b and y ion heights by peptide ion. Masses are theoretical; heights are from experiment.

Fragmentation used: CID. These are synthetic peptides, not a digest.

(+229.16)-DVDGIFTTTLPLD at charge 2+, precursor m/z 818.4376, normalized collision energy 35
344.1816   54 = y3,
345.1971   11 = b1,
457.2657   5 = y4,
558.3134   4 = y5,
559.2925   2 = b3,
659.3610   4 = y6,
729.3980   7 = b5,
760.4087   7 = y7,
876.4664   5 = b6,
907.4771   5 = y8,
977.5141   4 = b7,
1078.5618   5 = b8,
1179.6095   5 = b9,
1291.6780   2 = y12,
1292.6936   100 = b10

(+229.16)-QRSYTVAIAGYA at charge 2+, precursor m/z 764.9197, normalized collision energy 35
253.1183   2 = y2,
358.2288   4 = b1,
381.1768   2 = y4,
482.7743   6 = b6++,
494.2609   2 = y5,
518.2928   36 = b7++,
565.2980   1 = y6,
574.8349   38 = b8++,
586.3090   2 = y11++,
601.3619   3 = b3,
610.3535   48 = b9++,
638.8642   72 = b10++,
664.3665   23 = y7,
720.3959   100 = b11++,
865.4730   2 = b5,
964.5413   5 = b6,
1035.5785   10 = b7,
1148.6625   10 = b8,
1219.6996   5 = b9,
1276.7211   7 = b10

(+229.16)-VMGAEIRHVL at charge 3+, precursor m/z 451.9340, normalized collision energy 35
231.1703   7 = y2,
262.6688   2 = y4++,
319.2108   27 = y5++,
329.2386   2 = b1,
368.2292   2 = y3,
383.7321   3 = y6++,
419.2507   2 = y7++,
460.2791   1 = b2,
493.7864   13 = b7++,
517.3006   7 = b3,
524.3303   7 = y4,
562.3158   100 = b8++,
588.3377   7 = b4,
611.8500   50 = b9++,
637.4144   6 = y5,
717.3802   18 = b5,
766.4570   2 = y6

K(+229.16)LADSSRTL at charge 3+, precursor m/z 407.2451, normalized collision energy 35
132.1019   4 = y1,
233.1496   3 = y2,
236.1783   7 = b2++,
271.6968   39 = b3++,
282.1610   14 = y5++,
329.2103   64 = b4++,
339.6745   47 = y6++,
372.7263   31 = b5++,
375.1931   50 = y7++,
389.2507   65 = y3,
416.2423   9 = b6++,
431.7351   3 = y8++,
471.3492   100 = b2,
476.2827   23 = y4,
494.2929   8 = b7++,
542.3864   38 = b3,
544.8167   45 = b8++,
563.3148   33 = y5,
657.4133   6 = b4,
678.3417   32 = y6,
749.3788   5 = y7

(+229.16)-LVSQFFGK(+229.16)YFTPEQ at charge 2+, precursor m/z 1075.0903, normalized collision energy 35
343.2543   14 = b1,
373.1718   20 = y3,
442.3227   21 = b2,
474.2195   10 = y4,
529.3547   10 = b3,
571.3082   1 = y7++,
621.2878   2 = y5,
657.4133   20 = b4,
683.4184   38 = b8++,
764.9500   62 = b9++,
784.3512   4 = y6,
804.4817   21 = b5,
838.4843   100 = b10++,
854.4326   4 = y12++,
903.9669   1 = y13++,
937.5345   3 = b12++,
951.5501   20 = b6,
1008.5716   10 = b7,
1141.6091   2 = y7,
1198.6306   18 = y8,
1345.6990   7 = y9,
1365.8295   11 = b8,
1492.7673   7 = y10,
1528.8928   6 = b9,
1620.8259   3 = y11,
1675.9612   6 = b10,
1707.8580   8 = y12,
1777.0089   8 = b11,
1806.9264   2 = y13

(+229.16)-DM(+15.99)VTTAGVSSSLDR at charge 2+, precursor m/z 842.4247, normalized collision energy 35
345.1971   90 = b1,
490.2620   10 = y4,
492.2325   30 = b2,
577.2940   30 = y5,
591.3010   30 = b3,
664.3260   50 = y6,
692.3486   30 = b4,
763.3945   20 = y7,
793.3963   40 = b5,
820.4159   100 = y8,
864.4334   20 = b6,
891.4531   50 = y9,
921.4549   20 = b7,
992.5007   70 = y10,
1020.5233   40 = b8,
1093.5483   70 = y11,
1107.5553   30 = b9,
1192.6168   40 = y12,
1194.5874   20 = b10,
1339.6522   30 = y13,
1509.7303   70 = b13

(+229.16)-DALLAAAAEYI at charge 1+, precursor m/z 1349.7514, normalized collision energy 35
416.2343   19 = b2,
529.3184   53 = b3,
642.4024   74 = b4,
713.4395   95 = b5,
784.4766   99 = b6,
855.5137   97 = b7,
926.5508   72 = b8,
1055.5934   100 = b9,
1218.6567   22 = b10

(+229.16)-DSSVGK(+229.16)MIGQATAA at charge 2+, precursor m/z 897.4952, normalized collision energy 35
345.1971   12 = b1,
432.2292   2 = b2,
461.2354   2 = y5,
518.2569   1 = y6,
519.2612   5 = b3,
560.3233   2 = y9++,
582.3284   23 = b7++,
588.8340   1 = y10++,
618.3297   5 = b4,
631.3409   1 = y7,
638.8704   31 = b8++,
667.3812   15 = b9++,
675.3511   17 = b5,
725.4003   1 = y13++,
731.4104   61 = b10++,
762.3815   2 = y8,
766.9290   61 = b11++,
817.4528   88 = b12++,
852.9714   100 = b13++,
1032.6090   7 = b6,
1119.6394   5 = y9,
1163.6494   9 = b7,
1176.6608   11 = y10,
1275.7292   3 = y11,
1276.7335   12 = b8,
1333.7550   8 = b9,
1362.7612   3 = y12,
1449.7933   11 = y13,
1461.8136   2 = b10,
1532.8507   1 = b11

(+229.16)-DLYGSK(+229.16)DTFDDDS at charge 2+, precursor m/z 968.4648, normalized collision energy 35
345.1971   5 = b1,
458.2812   4 = b2,
561.8316   2 = b6++,
619.3451   28 = b7++,
621.3445   4 = b3,
669.8689   3 = b8++,
678.3660   2 = b4,
743.4031   5 = b9++,
765.3980   2 = b5,
800.9166   38 = b10++,
858.4301   40 = b11++,
915.9435   100 = b12++,
1171.5316   2 = y8,
1237.6829   3 = b7,
1315.5851   3 = y10,
1478.6484   2 = y11,
1591.7325   3 = y12